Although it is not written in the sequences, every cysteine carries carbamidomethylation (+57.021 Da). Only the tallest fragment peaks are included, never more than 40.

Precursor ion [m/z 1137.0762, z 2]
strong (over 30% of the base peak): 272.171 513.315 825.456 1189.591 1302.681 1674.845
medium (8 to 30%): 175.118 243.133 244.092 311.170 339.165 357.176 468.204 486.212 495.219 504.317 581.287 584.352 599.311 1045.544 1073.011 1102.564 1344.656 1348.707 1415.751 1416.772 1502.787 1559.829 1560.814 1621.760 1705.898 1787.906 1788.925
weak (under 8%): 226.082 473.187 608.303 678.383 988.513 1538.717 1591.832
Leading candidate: ENLELN(deam)GSILSGGYPGSAPLQR
How sure: very high, 99%
PTMs: deamidation on N6; Calculated mass: 2272.1335 Da; Error: +1.9 ppm; Species: Homo sapiens; Precursor neutral mass: 2272.138 Da; Order taken from the database: E1-N2, P15-S17, P19-Q21
Peak annotations:
| m/z | ion |
|---|---|
| 175.118 | y1 |
| 226.082 | b2-H2O |
| 243.133 | internal LE |
| 244.092 | b2 |
| 339.165 | b3-H2O |
| 357.176 | b3 |
| 468.204 | b4-H2O |
| 486.212 | b4 |
| 513.315 | y4 |
| 581.287 | b5-H2O |
| 584.352 | y5 |
| 599.311 | b5 |
| 825.456 | y8 |
| 988.513 | y9 |
| 1045.544 | y10 |
| 1102.564 | y11 |
| 1189.591 | y12 |
| 1302.681 | y13 |
| 1415.751 | y14 |
| 1502.787 | y15 |
| 1559.829 | y16 |
| 1674.845 | y17 |
| 1787.906 | y18 |

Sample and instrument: Sample source (organism): Homo sapiens. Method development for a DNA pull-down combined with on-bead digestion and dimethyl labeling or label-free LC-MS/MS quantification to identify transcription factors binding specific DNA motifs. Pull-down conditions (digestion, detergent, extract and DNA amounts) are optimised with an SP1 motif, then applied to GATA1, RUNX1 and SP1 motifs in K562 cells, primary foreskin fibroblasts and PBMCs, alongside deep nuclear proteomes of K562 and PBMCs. Conditions of this sample: strain: K562; treatment: none (nuclear proteome); extract: nuclear extract, FASP digest; method: label-free, SAX fractionation; fraction: SAX pH 3. The digestion used trypsin. Fragmentation by HCD.